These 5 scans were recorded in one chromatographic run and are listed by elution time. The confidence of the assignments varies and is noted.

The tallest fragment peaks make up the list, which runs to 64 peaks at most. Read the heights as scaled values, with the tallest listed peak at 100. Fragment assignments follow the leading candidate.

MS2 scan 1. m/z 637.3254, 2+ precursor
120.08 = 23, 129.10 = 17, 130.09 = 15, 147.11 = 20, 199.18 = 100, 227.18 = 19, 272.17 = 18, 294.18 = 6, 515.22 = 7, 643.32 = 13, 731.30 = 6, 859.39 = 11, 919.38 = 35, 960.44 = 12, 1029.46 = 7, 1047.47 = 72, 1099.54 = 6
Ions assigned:
147.11: y(1)
294.18: y(2)
859.39: y(8)
960.44: y(9)
1047.47: y(10)
227.18: b(2)
129.10: y(1)-18
130.09: y(1)-17
1029.46: y(10)-18
199.18: a(2)
120.08: imm. F
Proposed peptides: {"LISTSEAQAGFK with a sodium ion in place of a proton (+21.982 Da) (unlocalised)": "40%", "none of these": "60%"}

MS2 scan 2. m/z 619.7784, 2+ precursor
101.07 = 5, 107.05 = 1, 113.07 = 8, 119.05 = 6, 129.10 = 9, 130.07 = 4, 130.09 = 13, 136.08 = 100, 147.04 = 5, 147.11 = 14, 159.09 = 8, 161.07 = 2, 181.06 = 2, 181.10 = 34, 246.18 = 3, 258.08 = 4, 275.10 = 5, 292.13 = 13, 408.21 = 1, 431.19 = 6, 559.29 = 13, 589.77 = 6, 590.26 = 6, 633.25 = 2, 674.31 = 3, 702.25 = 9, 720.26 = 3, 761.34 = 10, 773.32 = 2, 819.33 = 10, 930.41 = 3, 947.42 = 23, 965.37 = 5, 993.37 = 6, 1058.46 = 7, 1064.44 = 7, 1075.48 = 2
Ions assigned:
147.11: y(1)
246.18: y(2)
674.31: y(5)
761.34: y(6)
947.42: y(7)
1075.48: y(8)
292.13: b(2)
702.25: b(5)
993.37: b(7)
129.10: y(1)-18
130.09: y(1)-17
930.41: y(7)-17
1058.46: y(8)-17
275.10: b(2)-17
965.37: a(7)
101.07: imm. Q
136.08: imm. Y
159.09: imm. W
Proposed peptides: {"YQWSDYQVK and a sodium ion in place of a proton (+21.982 Da), position not fixed by the fragments": "90%"}

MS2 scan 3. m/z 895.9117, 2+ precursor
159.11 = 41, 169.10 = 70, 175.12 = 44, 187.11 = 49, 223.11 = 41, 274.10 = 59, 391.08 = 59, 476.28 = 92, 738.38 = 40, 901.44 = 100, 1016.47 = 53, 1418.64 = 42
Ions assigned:
175.12: y(1)
476.28: y(4)
738.38: y(6)
901.44: y(7)
1016.47: y(8)
1418.64: y(12)
187.11: b(2)
169.10: b(2)-18
159.11: a(2)
274.10: internal SAD
Proposed peptides: {"VSADSSDLDYFN[+0.9840]TLSR": "90%"}

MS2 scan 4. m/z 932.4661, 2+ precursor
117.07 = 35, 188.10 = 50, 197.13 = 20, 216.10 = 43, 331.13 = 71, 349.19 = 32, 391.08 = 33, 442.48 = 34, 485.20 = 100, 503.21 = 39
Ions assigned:
349.19: y(3)
216.10: b(2)
331.13: b(3)
503.21: b(5)
485.20: b(5)-18
117.07: a(1)
188.10: a(2)
197.13: internal PV
Proposed peptides: {"[+57.0215]-SADATLLSSDAPVMVMAK": "40%", "none of these": "60%"}

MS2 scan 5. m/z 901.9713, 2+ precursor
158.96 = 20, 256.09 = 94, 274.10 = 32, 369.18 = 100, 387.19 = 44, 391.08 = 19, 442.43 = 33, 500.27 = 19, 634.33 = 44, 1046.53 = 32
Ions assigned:
634.33: y(5)
1046.53: y(9)
274.10: b(2)
387.19: b(3)
500.27: b(4)
256.09: b(2)-18
369.18: b(3)-18
Proposed peptides: {"[+57.0215]-DTLIVSAVTPDLNMTR": "40%", "none of these": "60%"}

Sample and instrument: Proteins were digested with trypsin. Data acquired on Q Exactive.